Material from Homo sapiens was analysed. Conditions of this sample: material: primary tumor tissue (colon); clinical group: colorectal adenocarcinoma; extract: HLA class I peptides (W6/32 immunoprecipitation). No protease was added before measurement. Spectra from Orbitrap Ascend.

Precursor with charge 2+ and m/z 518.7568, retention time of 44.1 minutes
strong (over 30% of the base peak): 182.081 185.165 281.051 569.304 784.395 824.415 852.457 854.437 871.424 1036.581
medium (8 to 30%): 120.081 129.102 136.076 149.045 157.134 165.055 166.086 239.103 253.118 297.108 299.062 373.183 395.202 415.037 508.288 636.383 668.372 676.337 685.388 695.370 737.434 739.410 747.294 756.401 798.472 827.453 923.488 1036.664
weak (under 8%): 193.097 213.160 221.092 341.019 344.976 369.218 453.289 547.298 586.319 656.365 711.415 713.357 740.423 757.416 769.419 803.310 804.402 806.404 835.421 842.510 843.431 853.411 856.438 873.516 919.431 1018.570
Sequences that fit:
- LSRPDGSASF (confidence 0.90)
PTMs: none | Molecular formula: C44H69N13O16 | Monoisotopic mass: 1035.4985 Da | Mass error: +0.5 ppm | Share of listed intensity explained: 20% | Backbone bonds with an ion: 4 of 9 | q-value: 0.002 | Organism: Homo sapiens | Observed mass: 1035.499 Da | Stretches of unproven order: L1-D5, G6-S7
Labelled peaks:
784.40,b8
871.42,b9
569.30,b5
120.08,imm(F)
166.09,y1
253.12,y2
756.40,a8
853.41,b9-H2O
843.43,a9
713.36,b7
Further peaks fit a co-eluting peptide: RTDPVVADY [z=2] - y1 182.08, y2 297.11, b3 373.18, b6 668.37, b7 739.41, b8 854.44